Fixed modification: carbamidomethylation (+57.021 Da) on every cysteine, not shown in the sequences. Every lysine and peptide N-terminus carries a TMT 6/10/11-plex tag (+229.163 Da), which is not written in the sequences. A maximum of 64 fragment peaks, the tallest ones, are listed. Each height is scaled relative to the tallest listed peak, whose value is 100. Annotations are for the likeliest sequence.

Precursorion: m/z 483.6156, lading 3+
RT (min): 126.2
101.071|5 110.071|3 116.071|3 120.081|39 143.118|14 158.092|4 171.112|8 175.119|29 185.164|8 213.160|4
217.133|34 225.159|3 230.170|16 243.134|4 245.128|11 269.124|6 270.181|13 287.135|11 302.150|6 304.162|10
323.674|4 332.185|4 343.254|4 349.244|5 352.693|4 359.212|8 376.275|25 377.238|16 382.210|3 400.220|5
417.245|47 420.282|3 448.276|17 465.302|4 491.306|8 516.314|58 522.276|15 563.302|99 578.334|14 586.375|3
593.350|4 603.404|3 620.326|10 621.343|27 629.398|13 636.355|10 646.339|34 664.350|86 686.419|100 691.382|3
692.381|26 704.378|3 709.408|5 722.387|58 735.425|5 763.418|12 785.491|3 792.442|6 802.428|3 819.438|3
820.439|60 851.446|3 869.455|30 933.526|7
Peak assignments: 120.081 = imm(F), 143.118 = int GL-CO, 158.092 = y1-NH3, 171.112 = int GL, 175.119 = y1, 185.164 = int LV-CO, 213.160 = int LV, 230.170 = whole tag, 243.134 = int IE, 270.181 = int VGL, 287.135 = y2-NH3, 304.162 = y2, 349.244 = a1, 377.238 = b1, 400.220 = y3-NH3, 417.245 = y3, 420.282 = a2, 448.276 = b2, 516.314 = y4, 563.302 = b3, 629.398 = y5, 636.355 = a4, 646.339 = b4-H2O, 664.350 = b4, 686.419 = y6, 735.425 = a5, 763.418 = b5, 785.491 = y7, 792.442 = a6, 802.428 = b6-H2O, 820.439 = b6, 933.526 = b7
Sequence: FADTVGLVIER, 99%
Formula: C63[13C]4H110N15[15N]O19
Theoretical neutral mass: 1447.8238 Da
Matched intensity: 69%
Backbone bonds with an ion: 10 of 10
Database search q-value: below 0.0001
Protein: 3-hydroxyanthranilate 3,4-dioxygenase (HAAO, A0ABI7XLV2)
Protein's organism: Felis catus
Observed mass: 1447.825 Da

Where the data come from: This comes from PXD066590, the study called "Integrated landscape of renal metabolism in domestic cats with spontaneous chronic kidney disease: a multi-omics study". Sample organism: Felis catus. Sample conditions: material: kidney medulla. For digestion, trypsin was used. Note that the instrument was Orbitrap Fusion Lumos.